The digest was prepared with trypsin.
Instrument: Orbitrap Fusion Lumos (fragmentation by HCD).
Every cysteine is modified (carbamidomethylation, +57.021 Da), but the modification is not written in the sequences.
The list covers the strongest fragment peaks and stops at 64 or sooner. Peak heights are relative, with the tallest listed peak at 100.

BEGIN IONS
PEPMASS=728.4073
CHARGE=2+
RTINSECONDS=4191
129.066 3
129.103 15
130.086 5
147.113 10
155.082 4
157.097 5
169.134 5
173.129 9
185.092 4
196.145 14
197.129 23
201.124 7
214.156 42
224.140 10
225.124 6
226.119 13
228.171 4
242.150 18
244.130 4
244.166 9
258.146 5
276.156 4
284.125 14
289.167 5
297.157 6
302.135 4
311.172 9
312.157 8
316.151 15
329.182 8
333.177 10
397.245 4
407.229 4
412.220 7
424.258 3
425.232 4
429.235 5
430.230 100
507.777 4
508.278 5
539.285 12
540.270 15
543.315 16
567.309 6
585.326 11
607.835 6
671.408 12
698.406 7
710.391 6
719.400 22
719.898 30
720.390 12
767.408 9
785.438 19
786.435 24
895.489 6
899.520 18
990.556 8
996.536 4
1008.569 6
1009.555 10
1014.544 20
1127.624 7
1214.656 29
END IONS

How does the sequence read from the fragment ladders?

The precursor appears at m/z 728.4073 with charge 2+; its neutral mass is 1454.800 Da.

Here is the y series, read from the C-terminus and starting from water plus a proton (19.018):
y1 147.113: +128.095 = K
y2 276.156: +129.043 = E
y3 333.177: +57.021 = G
y4 430.230: +97.053 = P
y5 543.315: +113.085 = L/I
y6 671.408: +128.093 = K
y7 786.435: +115.027 = tentatively D
y8 899.520: +113.085 = L/I
y9 1014.544: +115.024 = D
y10 1127.624: +113.080 = L/I
y11 1214.656: +87.032 = S
End of the y ladder to MH+: 241.15 = possibly L/I + Q

b series, reading in from the N-terminus, initial value a proton (1.007):
b2 242.150: +241.143 = possibly L/I + Q
b3 329.182: +87.032 = S

The steps fix <241.143>SLDL<115.027>KLPGEK, where a mass stands for residues that they leave open. L is written for L/I.

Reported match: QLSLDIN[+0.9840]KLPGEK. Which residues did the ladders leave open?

QL weighs 241.143, for the gap of 241.143.
N[+0.9840] weighs 115.027, for the gap of 115.027.
Total: 1454.798 Da calculated, 1454.800 Da from the precursor.

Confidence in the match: confident, 98%
Peaks accounted for: y1 (147.113), y2 (276.156), y3 (333.177), y4 (430.230), y5 (543.315), y6 (671.408), y7 (786.435), y8 (899.520), y9 (1014.544), y9²⁺ (507.777), y10 (1127.624), y11 (1214.656), y11²⁺ (607.835), b2 (242.150), b3 (329.182), y1-H2O (129.103), y1-NH3 (130.086), y2-H2O (258.146), y3-NH3 (316.151), y4-H2O (412.220), y9-H2O (996.536), b2-H2O (224.140), b2-NH3 (225.124), b3-H2O (311.172), b3-NH3 (312.157), b4-H2O (424.258), b5-H2O (539.285), b5-NH3 (540.270), b8-H2O (895.489), b9-H2O (1008.569), b9-NH3 (1009.555), a2 (214.156), prec-H2O²⁺ (719.400), prec-NH3²⁺ (719.898), int PG (155.082), int LS-CO (173.129), int LS (201.124), int N[+0.9840]K (244.130), int PGE (284.125), int LSLD (429.235), y9²⁺ isotope (508.278)